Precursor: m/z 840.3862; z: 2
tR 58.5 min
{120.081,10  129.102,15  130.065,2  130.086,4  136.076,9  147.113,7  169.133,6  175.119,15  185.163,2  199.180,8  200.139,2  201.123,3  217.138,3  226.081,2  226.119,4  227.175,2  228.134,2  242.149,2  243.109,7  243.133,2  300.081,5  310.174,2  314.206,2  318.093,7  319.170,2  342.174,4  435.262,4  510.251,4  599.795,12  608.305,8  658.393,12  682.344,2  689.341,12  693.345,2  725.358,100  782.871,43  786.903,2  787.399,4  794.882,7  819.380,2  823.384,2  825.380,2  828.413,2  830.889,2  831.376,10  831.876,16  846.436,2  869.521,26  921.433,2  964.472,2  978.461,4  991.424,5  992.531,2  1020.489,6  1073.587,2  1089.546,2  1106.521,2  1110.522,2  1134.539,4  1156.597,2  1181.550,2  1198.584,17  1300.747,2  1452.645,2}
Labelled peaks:
| m/z | ion |
|---|---|
| 175.119 | y1 +R |
| 319.170 | y3 +SG |
| 689.341 | y6 +PIC[Carbamidomethyl] |
| 608.305 | y10++ |
| 725.358 | y12++ +SF |
| 782.871 | y13++ +D |
| 318.093 | b3 +DDS |
| 991.424 | b8 |
| 828.413 | y7-NH3 |
| 1198.584 | y10-NH3 |
| 599.795 | y10-NH3++ |
| 300.081 | b3-H2O |
| 831.376 | precursor-H2O++ |
| 831.876 | precursor-NH3++ |
| 120.081 | Imm-F |
Best match: DDSFPC[Carbamidomethyl]LRPIC[Carbamidomethyl]SGR
Chance of being right: 99%
Elemental formula: C69H110N22O23S2
Calculated mass: 1678.7556 Da
Error: +1.4 ppm
Organism: Nasonia vitripennis
Precursor neutral mass: 1678.758 Da
Order taken from the database: P5-R8, P9-C11, S12-G13

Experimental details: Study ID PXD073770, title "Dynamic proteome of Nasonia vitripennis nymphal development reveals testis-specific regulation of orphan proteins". The analysed material came from Nasonia vitripennis. Digest: trypsin. These spectra were measured on Q Exactive HF.